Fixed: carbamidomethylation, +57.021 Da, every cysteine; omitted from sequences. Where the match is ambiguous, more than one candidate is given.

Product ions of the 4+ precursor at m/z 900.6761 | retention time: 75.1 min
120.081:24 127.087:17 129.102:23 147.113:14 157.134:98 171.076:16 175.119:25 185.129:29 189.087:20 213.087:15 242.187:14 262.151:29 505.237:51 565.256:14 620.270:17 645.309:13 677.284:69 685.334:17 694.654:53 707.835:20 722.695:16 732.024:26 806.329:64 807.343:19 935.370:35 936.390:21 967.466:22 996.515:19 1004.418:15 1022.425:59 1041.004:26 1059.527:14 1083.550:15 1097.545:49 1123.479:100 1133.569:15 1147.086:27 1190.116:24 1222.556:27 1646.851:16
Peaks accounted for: 175.119 y1 +R | 262.151 y2 +S | 505.237 y4 +NE | 620.270 y5 +D | 677.284 y6 +G | 806.329 y7 +E | 935.370 y8 +E | 185.129 b2 +AL | 157.134 a2 | 120.081 imm(F)
Possible peptides:
  ALPDSGEDRDTKEALKEFDFLVTSEEGDNESR, strong, 90%
Modified residues: none
Formula: C151H235N41O61
Monoisotopic mass: 3598.6547 Da
Error: +5.7 ppm
From protein: Striatin (STRN, O43815)
Stretches of unproven order: A1-L2, P3-S24, N29-E30

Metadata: Organism(s): Homo sapiens. Recorded for this sample: clinical group: histologically normal; time: fetal; material: gut; extract: basic reversed-phase peptide fractionation; method: basic reversed-phase fractionation, LTQ Orbitrap Elite; fraction: 05. Protease for the digest: trypsin. Dissociation method: HCD.